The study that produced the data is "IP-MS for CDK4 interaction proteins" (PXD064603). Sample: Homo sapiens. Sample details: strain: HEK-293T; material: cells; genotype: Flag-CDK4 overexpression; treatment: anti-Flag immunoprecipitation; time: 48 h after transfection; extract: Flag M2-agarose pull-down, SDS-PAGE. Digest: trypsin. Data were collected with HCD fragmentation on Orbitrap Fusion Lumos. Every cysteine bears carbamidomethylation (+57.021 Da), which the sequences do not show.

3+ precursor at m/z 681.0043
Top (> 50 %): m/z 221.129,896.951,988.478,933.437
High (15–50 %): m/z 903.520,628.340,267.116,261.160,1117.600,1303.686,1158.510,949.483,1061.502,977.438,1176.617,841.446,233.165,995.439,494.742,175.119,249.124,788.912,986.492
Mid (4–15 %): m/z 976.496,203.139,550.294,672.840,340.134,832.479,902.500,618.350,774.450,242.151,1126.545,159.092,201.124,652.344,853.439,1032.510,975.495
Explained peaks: y7 = 774.450, y8 +Q = 902.500, y10 +SQ = 1117.600, y11 +W = 1303.686, y11(2+) = 652.344, y14(2+) +SSV = 788.912, y15(2+) +E = 853.439, y16(2+) +S = 896.951, b2 +TF = 249.124, y10-18(2+) = 550.294, a2 = 221.129, imm. W = 159.092
Sequence: TFSESSVWSQQSSRPSLK (prob. 0.90)
Monoisotopic mass: 2039.9912 Da
Mass error: -0.1 ppm
Cleavages seen: 7 of 17
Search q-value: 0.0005
Protein: ATP-binding cassette sub-family C member 4 (ABCC4, O15439)
Protein positions: 653-670
Precursor neutral mass: 2039.991 Da
Residues whose order the peaks leave open: T1-F2, S5-V7, S9-Q10, S12-K18